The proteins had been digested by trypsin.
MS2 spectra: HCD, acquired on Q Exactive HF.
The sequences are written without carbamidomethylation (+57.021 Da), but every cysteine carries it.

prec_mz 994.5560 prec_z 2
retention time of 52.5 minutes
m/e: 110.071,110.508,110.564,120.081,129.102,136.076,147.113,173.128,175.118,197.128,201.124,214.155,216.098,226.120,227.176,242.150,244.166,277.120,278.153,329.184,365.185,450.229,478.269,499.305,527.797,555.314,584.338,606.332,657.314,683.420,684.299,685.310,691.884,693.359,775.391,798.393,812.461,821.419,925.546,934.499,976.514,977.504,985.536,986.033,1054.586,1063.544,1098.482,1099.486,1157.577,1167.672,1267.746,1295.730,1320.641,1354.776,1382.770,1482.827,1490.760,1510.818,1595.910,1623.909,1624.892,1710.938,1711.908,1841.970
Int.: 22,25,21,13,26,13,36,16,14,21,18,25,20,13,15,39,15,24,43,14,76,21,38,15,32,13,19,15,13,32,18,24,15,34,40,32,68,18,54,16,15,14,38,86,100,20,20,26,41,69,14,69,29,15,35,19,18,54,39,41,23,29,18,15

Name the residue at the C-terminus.
K, lysine.

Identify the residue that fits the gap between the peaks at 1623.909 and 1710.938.
The step is 87.029; serine (S) has residue mass 87.032 and matches it.

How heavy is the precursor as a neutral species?
1987.097 Da, the result of (m/z minus 1.00728) times 2.

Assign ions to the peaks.
y1 (147.113) | y2 (278.153) | y3 (365.185) | y4 (478.269) | y5 (606.332) | y6 (693.359) | y7 (821.419) | y8 (934.499) | y9 (1063.544) | b6 (683.420) | b7 (812.461) | b8 (925.546) | b9 (1054.586) | b9++ (527.797) | b10 (1167.672) | b10++ (584.338) | b11 (1295.730) | b12 (1382.770) | b12++ (691.884) | b13 (1510.818) | b14 (1623.909) | b15 (1710.938) | b16 (1841.970) | y1-H2O (129.102) | a12 (1354.776) | a13 (1482.827) | a14 (1595.910) | precursor-H2O++ (985.536) | precursor-NH3++ (986.033) | internal-LS-CO (173.128) | internal-LS (201.124) | internal-LQ-CO (214.155) | internal-QS (216.098) | internal-LQ (242.150) | internal-LQS (329.184)

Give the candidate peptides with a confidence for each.
1) RTLQALEIELQSQLSMK (probable, 90%)
Apparently also in the isolation window: AIAELGIYPAVDPLDSTSR (2+), giving y1 (175.118) | y4 (450.229) | b6 (555.314) | y7 (775.391) | y11 (1157.577) | y12 (1320.641)